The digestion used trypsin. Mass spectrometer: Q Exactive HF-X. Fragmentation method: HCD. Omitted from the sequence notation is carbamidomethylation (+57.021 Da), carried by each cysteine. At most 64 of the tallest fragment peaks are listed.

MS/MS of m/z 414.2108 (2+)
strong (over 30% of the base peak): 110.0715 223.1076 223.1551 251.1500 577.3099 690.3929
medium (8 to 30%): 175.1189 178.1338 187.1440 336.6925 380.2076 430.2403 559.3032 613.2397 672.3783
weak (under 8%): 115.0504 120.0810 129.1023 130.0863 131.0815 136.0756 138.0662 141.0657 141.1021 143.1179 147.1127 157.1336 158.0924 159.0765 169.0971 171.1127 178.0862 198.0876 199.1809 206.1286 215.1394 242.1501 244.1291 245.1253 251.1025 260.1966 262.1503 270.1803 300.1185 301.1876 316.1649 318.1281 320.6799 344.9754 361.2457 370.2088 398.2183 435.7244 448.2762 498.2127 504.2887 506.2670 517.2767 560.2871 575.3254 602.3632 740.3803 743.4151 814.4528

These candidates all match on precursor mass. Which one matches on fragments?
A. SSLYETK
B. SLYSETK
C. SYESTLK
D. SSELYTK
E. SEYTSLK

The answer is SYESTLK, option C.

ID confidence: 0.99
Fragment annotation: y1-H2O+ at 129.1023; y1-NH3+ at 130.0863; imm. Y at 136.0756; y1+ at 147.1127; a2+ at 223.1076; b2+ at 251.1025; y2+ at 260.1966; EST-H2O internal at 300.1185; EST internal at 318.1281; y3+ at 361.2457; y4+ at 448.2762; y5-H2O+ at 559.3032; y5-NH3+ at 560.2871; y6+ at 740.3803
Looks chimeric with: HIFPASR (2+, m/z 414.23): y1+ at 175.1189; b2+ at 251.1500; y2+ at 262.1503; b3+ at 398.2183; y4+ at 430.2403; y5+ at 577.3099; y6+ at 690.3929